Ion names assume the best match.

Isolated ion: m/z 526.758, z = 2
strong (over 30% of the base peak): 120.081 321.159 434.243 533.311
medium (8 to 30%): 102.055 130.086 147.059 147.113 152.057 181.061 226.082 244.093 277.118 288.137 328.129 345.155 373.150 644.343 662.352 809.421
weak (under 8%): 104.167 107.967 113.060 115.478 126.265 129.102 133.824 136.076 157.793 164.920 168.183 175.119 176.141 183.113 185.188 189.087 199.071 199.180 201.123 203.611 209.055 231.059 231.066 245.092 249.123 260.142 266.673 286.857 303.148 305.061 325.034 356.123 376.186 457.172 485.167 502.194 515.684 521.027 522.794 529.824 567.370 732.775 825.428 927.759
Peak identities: y1 +K = 147.113 | y2 +C(+71.04) = 321.159 | y3 +L = 434.243 | y4 +V = 533.311 | y5 +E = 662.352 | y6 +F = 809.421 | b2 +EN = 244.093 | y1-H2O = 129.102 | y1-NH3 = 130.086 | y2-H2O = 303.148 | y5-H2O = 644.343 | b2-H2O = 226.082 | b3-H2O = 373.150 | b4-H2O = 502.194 | a1 = 102.055 | int. FE-CO = 249.123 | int. LC(+71.04)-CO = 260.142 | int. FE = 277.118 | int. LC(+71.04) = 288.137 | int. FEV = 376.186 | immonium F = 120.081
Proposed sequence: ENFEVLC(+71.04)K
Confidence: 90%
Molecular formula: C46H73N11O15S | Explained intensity: 69% | Cleavages seen: 6 of 7 | Protein: Serotransferrin (TF, Q29443) | Protein positions: 583-590 | Organism: Bos taurus | Measured neutral mass: 1051.501 Da

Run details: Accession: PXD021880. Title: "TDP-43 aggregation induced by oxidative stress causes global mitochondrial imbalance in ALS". Source species: Mus musculus. Enzyme: trypsin. Instrument | Q Exactive HF. Multiply charged fragments may be listed at their singly charged m/z, since the data were charge-deconvoluted.